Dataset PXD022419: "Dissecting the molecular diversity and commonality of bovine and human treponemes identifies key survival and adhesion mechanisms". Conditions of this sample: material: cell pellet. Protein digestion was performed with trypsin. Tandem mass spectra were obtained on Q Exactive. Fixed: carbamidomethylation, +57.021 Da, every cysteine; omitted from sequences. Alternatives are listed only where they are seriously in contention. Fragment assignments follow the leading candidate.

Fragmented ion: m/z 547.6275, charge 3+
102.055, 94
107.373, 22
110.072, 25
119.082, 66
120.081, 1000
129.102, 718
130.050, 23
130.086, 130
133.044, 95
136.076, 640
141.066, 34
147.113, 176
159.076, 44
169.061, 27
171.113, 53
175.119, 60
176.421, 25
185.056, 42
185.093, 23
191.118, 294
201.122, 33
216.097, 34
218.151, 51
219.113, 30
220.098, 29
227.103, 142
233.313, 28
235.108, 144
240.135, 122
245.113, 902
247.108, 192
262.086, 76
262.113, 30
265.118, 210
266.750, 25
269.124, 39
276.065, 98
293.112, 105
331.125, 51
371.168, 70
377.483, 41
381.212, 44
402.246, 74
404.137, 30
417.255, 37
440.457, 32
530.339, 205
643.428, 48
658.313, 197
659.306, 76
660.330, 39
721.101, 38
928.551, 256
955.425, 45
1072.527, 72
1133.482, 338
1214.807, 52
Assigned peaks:
147.113  y1
417.255  y3
530.339  y4
643.428  y5
928.551  y8
293.112  b2
129.102  y1-H2O
130.086  y1-NH3
102.055  a1
265.118  a2
136.076  imm. Y
Candidates:
  EYYEKPSTILNRK, near certain, 99%
Error: +2.3 ppm | Share of listed intensity explained: 34% | Cleavages seen: 6 of 12 | Order not shown by the fragments: E1-Y2, Y3-K5, P6-T8, N11-R12